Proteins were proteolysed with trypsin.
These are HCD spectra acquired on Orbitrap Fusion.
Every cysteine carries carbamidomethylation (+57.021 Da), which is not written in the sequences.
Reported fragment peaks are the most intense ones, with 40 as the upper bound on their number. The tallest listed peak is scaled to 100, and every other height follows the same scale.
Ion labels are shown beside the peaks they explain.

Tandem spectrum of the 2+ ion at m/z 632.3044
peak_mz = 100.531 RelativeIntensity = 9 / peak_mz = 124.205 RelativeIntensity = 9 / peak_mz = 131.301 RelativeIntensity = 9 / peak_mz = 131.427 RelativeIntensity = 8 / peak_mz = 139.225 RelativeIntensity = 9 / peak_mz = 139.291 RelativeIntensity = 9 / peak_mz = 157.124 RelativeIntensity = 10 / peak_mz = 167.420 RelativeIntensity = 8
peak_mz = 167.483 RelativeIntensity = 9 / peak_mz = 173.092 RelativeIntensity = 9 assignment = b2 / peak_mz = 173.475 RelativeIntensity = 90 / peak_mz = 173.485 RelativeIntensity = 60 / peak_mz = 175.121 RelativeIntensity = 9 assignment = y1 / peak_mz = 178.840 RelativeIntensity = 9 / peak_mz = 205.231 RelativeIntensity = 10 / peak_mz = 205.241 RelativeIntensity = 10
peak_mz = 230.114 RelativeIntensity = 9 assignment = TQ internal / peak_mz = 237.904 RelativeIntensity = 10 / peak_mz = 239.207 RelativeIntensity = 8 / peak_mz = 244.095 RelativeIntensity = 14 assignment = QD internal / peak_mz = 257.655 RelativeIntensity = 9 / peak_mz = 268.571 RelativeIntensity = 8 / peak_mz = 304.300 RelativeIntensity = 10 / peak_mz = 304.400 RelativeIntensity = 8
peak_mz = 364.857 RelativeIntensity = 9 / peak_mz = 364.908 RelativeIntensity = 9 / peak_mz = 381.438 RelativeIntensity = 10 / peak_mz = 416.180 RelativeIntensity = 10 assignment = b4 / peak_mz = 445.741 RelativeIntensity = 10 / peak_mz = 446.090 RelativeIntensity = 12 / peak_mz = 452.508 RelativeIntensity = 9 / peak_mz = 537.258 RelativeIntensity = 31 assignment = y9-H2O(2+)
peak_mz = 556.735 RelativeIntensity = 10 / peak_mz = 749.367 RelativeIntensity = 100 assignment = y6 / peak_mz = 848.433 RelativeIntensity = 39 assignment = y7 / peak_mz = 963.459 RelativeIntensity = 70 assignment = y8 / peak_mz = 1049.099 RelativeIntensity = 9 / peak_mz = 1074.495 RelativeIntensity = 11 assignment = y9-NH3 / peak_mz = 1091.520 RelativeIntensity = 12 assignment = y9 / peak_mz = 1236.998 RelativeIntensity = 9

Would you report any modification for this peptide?
No reportable modification.

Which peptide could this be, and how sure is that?
ATQDVSNEMIR, almost certain

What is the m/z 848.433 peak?
You are looking at y7 at m/z 848.433, which corresponds to the last 7 residues (VSNEMIR), charge 1+.

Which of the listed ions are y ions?
y1, y6, y7, y8 and y9.

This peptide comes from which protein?
DNA-directed RNA polymerase subunit beta' (rpoC, Q727C6), residues 683 to 693.

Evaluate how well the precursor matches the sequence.
We calculate m/z 632.3035, so the error is +1.4 ppm.